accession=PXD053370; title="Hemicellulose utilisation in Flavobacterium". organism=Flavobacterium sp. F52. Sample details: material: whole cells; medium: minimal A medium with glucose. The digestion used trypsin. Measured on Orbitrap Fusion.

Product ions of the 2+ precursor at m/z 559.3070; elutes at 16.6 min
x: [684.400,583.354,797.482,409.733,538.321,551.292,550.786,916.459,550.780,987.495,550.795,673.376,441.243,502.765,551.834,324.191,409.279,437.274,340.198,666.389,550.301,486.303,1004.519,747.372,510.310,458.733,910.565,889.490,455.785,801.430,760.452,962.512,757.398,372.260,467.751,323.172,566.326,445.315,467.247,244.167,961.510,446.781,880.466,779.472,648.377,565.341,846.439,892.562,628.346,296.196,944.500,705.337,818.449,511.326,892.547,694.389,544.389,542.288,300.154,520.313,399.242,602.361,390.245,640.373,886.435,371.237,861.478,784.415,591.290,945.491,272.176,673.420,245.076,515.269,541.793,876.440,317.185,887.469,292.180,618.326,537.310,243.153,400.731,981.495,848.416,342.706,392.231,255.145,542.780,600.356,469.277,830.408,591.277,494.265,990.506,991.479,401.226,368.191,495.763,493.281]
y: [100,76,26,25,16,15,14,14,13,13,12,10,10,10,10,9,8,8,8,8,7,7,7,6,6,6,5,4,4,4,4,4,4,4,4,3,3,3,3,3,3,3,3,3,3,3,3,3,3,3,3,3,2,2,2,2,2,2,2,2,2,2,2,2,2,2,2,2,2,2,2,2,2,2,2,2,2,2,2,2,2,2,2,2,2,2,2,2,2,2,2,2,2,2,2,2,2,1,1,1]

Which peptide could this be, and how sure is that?
- LADQYRVPR (secure, 98%)

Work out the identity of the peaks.
255.145 = y2-NH3, 272.176 = y2, 300.154 = b3, 371.237 = y3, 401.226 = y6-NH3 2+, 409.733 = y6 2+, 458.733 = y7-NH3 2+, 467.247 = y7 2+, 467.751 = y7 2+ isotope, 502.765 = y8 2+, 510.310 = y4-NH3, 550.301 = parent-H2O 2+, 550.795 = parent-NH3 2+, 551.292 = parent-NH3 2+ isotope, 591.277 = b5, 673.376 = y5-NH3, 747.372 = b6, 801.430 = y6-NH3, 818.449 = y6, 846.439 = b7, 916.459 = y7-NH3, 987.495 = y8-NH3, 1004.519 = y8

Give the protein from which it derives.
Elongation factor G (fusA, A0AA94F027, Flavobacterium columnare), residues 133 to 141; number of other genes with the same peptide: 1.

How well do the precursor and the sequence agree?
Using the theoretical m/z of 559.3093, one obtains an error of -4.1 ppm.

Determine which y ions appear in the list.
y2, y3, y6, y7 and y8.